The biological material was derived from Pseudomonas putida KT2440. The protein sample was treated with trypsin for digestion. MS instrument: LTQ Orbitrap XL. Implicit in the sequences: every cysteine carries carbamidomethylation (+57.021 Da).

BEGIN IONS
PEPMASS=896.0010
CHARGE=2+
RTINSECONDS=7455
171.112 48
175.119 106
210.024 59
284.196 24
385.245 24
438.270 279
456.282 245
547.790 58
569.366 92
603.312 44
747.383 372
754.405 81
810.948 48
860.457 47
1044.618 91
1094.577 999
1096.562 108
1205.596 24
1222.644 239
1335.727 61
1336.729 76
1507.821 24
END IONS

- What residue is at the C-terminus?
  R, arginine.

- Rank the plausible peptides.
  * AVLTAIQPHLPESMKR (confidence 0.99)

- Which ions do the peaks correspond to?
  [(171.112, "b2"), (175.119, "y1"), (284.196, "b3"), (385.245, "b4"), (438.270, "b5-H2O"), (456.282, "b5"), (547.790, "y9(2+)"), (569.366, "b6"), (603.312, "y10-NH3(2+)"), (747.383, "y6"), (754.405, "y13(2+)"), (810.948, "y14(2+)"), (860.457, "y7"), (1044.618, "b10"), (1094.577, "y9"), (1222.644, "y10"), (1335.727, "y11"), (1336.729, "y11 isotope")]

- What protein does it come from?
  Inositol-1-monophosphatase (suhB, Q88PL2), residues 257 to 272.

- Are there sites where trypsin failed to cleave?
  The count is 1, after K15.

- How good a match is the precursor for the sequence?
  Against the calculated m/z of 896.0009, the error is +0.1 ppm.